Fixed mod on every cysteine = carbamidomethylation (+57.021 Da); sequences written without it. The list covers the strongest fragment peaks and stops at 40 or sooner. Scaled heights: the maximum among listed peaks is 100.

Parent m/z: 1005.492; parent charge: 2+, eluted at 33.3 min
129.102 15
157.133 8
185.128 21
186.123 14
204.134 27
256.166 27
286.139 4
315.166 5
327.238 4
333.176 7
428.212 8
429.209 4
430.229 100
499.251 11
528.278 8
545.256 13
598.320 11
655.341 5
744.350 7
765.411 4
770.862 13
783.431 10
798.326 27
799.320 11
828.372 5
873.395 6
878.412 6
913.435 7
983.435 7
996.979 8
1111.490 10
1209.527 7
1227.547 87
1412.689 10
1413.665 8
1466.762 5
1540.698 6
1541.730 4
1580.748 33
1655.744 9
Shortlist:
1. ALAVDGAGKPGAEEAQDPEGK	99%
Modified residues: none
Elemental formula: C84H136N24O33
Cleavages seen: 13 of 20
Protein's organism: Homo sapiens
Residues the ladder does not order: A1-L2, G6-A7, P10-E13, A15-Q16, G20-K21
Ions assigned:
m/z 430.229: y4+
m/z 1227.547: y12+
m/z 1580.748: b17+
m/z 204.134: y2+
m/z 256.166: b3+
m/z 185.128: b2+
m/z 129.102: y1-H2O+
m/z 186.123: y2-H2O+
m/z 770.862: y16++
m/z 545.256: y5+
m/z 598.320: b7+
m/z 783.431: b9+
m/z 1655.744: y17+
m/z 157.133: a2+
m/z 996.979: parent-NH3++
m/z 744.350: y7+
m/z 1209.527: y12-H2O+
m/z 913.435: y19++
m/z 333.176: y3+
m/z 873.395: y8+
m/z 655.341: b8+
m/z 315.166: y3-H2O+
m/z 828.372: y17++
m/z 286.139: internal-AVD

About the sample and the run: This one is from Homo sapiens. Method used for fragmentation: HCD.